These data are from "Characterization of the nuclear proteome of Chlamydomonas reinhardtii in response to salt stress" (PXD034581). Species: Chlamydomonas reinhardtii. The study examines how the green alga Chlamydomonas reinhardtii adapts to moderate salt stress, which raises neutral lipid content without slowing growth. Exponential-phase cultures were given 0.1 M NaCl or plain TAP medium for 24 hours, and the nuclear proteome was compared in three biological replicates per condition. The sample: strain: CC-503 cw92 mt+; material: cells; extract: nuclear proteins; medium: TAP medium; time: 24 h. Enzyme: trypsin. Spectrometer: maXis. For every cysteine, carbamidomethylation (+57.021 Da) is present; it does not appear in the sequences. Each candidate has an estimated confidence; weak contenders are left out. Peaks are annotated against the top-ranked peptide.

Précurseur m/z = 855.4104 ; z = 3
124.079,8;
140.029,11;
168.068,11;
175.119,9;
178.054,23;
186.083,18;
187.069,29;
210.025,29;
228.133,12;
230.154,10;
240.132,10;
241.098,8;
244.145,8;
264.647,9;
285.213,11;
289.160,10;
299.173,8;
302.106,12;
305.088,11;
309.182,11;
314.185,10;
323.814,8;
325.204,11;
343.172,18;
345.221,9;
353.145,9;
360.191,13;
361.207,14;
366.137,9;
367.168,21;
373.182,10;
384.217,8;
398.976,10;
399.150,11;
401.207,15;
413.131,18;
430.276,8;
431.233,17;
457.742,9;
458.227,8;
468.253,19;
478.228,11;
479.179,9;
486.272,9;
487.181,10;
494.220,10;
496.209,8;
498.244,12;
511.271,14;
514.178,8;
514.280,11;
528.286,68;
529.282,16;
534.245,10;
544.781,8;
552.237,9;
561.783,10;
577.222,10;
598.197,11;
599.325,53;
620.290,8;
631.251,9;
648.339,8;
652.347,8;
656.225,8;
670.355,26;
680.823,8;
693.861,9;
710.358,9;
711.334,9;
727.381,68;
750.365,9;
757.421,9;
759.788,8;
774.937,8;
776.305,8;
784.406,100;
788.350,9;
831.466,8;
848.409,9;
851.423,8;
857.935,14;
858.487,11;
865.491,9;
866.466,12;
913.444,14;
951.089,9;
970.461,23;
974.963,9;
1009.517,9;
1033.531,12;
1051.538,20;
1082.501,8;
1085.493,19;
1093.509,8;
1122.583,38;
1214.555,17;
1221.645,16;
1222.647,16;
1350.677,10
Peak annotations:
- 175.119: y1
- 187.069: GE internal
- 240.132: AAP internal
- 264.647: y6++
- 289.160: y3
- 343.172: y4-NH3
- 367.168: HSAA internal
- 401.207: b4
- 431.233: y5
- 511.271: y6-NH3
- 514.280: b5
- 528.286: y6
- 534.245: y13-H2O++
- 561.783: b11++
- 599.325: y7
- 670.355: y8
- 710.358: y9-NH3
- 727.381: y9
- 784.406: y10
- 913.444: y11
- 970.461: y12
- 1033.531: b10-H2O
- 1051.538: b10
- 1082.501: y23++
- 1085.493: y13
- 1122.583: b11
- 1214.555: y14
- 1221.645: b12
- 1222.647: b12 M+1
- 1350.677: b13
Suggested sequence: TGLELLEHSAAVEEDGEGGAAPAAGGR
ID confidence: 0.99
Alternatives: nothing close
Formula: C106H170N32O42
Precursor mass error: -2.2 ppm
Cleavages seen: 17 of 26
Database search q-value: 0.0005
Protein match: DNA/RNA-binding protein Alba-like domain-containing protein (CHLRE_09g401600v5, A8J1I6)
Residues: 71-97